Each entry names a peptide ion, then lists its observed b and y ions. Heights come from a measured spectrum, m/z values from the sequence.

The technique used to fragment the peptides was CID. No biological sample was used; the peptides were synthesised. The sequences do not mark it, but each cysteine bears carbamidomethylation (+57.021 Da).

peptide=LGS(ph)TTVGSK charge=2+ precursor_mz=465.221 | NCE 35
147.1128 (I=10) = y1+, 171.1128 (I=58) = b2+,
234.1448 (I=11) = y2+, 291.1663 (I=100) = y3+,
296.6687 (I=4) = y6++, 338.1112 (I=29) = b3+,
380.1678 (I=6) = y7++, 390.2347 (I=42) = y4+,
408.6786 (I=4) = y8++, 439.1588 (I=6) = b4+,
491.2824 (I=43) = y5+, 540.2065 (I=2) = b5+,
592.3301 (I=52) = y6+, 639.2750 (I=2) = b6+,
696.2964 (I=5) = b7+, 759.3284 (I=66) = y7+,
783.3284 (I=2) = b8+, 816.3499 (I=79) = y8+

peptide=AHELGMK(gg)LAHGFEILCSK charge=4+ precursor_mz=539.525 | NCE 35
197.5914 (I=2) = y3++, 209.1033 (I=19) = b2+,
234.1448 (I=6) = y2+, 254.1334 (I=6) = y4++,
310.6754 (I=14) = y5++, 320.1496 (I=4) = b6++,
338.1459 (I=14) = b3+, 355.8552 (I=9) = b9+++,
364.1832 (I=2) = y9+++, 375.1967 (I=3) = y6++,
387.8622 (I=2) = y10+++, 394.1755 (I=40) = y3+,
401.5415 (I=5) = b10+++, 420.5486 (I=5) = b11+++,
425.5569 (I=3) = y11+++, 441.2185 (I=36) = b7++,
448.7310 (I=8) = y7++, 451.2299 (I=14) = b4+,
469.5714 (I=10) = b12+++, 477.2417 (I=3) = y8++,
497.7606 (I=19) = b8++, 506.2695 (I=76) = y12+++,
507.2596 (I=100) = y4+, 508.2514 (I=45) = b5+,
512.5856 (I=65) = b13+++, 545.7711 (I=12) = y9++,
549.9497 (I=30) = y13+++, 568.9568 (I=13) = y14+++,
581.2897 (I=52) = y10++, 587.9750 (I=10) = b15+++,
601.8086 (I=25) = b10++, 606.6516 (I=18) = y15+++,
620.3436 (I=53) = y5+, 630.3193 (I=9) = b11++,
637.8317 (I=77) = y11++, 639.2919 (I=59) = b6+,
641.3185 (I=9) = b16+++, 649.6657 (I=13) = y16+++,
670.3292 (I=4) = b17+++, 695.3521 (I=11) = y17+++,
703.8535 (I=11) = b12++, 749.3862 (I=31) = y6+,
758.9007 (I=48) = y12++, 768.3748 (I=57) = b13++,
824.4209 (I=18) = y13++, 852.9316 (I=6) = y14++,
881.4298 (I=7) = b7+, 896.4546 (I=4) = y7+,
953.4761 (I=10) = y8+, 994.5139 (I=2) = b8+

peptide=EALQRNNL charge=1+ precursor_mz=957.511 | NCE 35
442.2296 (I=2) = b4+, 516.2889 (I=4) = y4+,
598.3307 (I=22) = b5+, 644.3475 (I=3) = y5+,
712.3737 (I=11) = b6+, 757.4315 (I=5) = y6+,
826.4166 (I=29) = b7+, 828.4686 (I=100) = y7+

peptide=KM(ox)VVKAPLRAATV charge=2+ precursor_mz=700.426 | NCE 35
474.2745 (I=13) = b4+, 591.3630 (I=33) = b11++,
602.3694 (I=13) = b5+, 636.3788 (I=80) = y12++,
641.8868 (I=27) = b12++, 673.4066 (I=13) = b6+,
727.4461 (I=87) = y7+, 798.4832 (I=100) = y8+,
926.5782 (I=80) = y9+, 1025.6466 (I=40) = y10+,
1124.7150 (I=33) = y11+